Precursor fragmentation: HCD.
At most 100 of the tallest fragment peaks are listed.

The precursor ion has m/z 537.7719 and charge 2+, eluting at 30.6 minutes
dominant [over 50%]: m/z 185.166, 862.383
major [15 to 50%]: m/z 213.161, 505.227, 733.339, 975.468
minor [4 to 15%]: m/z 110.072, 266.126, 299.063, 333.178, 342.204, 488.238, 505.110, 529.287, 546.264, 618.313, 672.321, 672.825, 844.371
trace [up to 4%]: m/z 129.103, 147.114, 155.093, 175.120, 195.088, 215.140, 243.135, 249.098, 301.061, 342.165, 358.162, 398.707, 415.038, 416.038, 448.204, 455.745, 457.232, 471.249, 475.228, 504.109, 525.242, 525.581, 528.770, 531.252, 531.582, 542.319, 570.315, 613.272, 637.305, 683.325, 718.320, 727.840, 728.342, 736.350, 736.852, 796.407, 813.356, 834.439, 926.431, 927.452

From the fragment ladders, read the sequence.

Precursor neutral mass is 1073.529 Da (m/z 537.7719, charge state 2+).

y ions: C-terminus first, starting mass water plus a proton (19.018):
y1 147.114: +128.096 = K
y? 333.178: +186.064 = tentatively W, or A + D, or E + G, order unknown
y? 448.204: +115.026 = D
y? 505.227: +57.023 = G
y? 618.313: +113.086 = L/I
y? 733.339: +115.026 = D
y? 862.383: +129.044 = E
y? 975.468: +113.085 = L/I
Subtracting the last y ion from MH+: 99.07 = V

Reading from the N-terminal end, the b series starts at a proton (1.007):
b2 213.161: +212.154 = tentatively L/I + V, order unknown
b3 342.204: +129.043 = E
b4 457.232: +115.028 = D
b5 570.315: +113.083 = L/I

That gives VLEDLGD[186.064]K; these steps do not settle the rest. L stands for leucine or isoleucine, which have the same mass.

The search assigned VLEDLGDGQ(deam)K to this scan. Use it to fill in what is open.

Gap 186.064 -> GQ(deam) (186.064)
Peptide mass: 1073.524 Da (calculated).

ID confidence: confident
Identified fragments:
129.10 y1-H2O+
147.11 y1+
185.17 a2+
213.16 b2+
215.14 int LE-CO
243.14 int LE
333.18 y3+
342.20 b3+
358.16 int LED
448.20 y4+
457.23 b4+
471.25 int LEDL
488.24 y9++
505.23 y5+
528.77 precursor-H2O++
542.32 a5+
570.32 b5+
618.31 y6+
733.34 y7+
844.37 y8-H2O+
862.38 y8+
975.47 y9+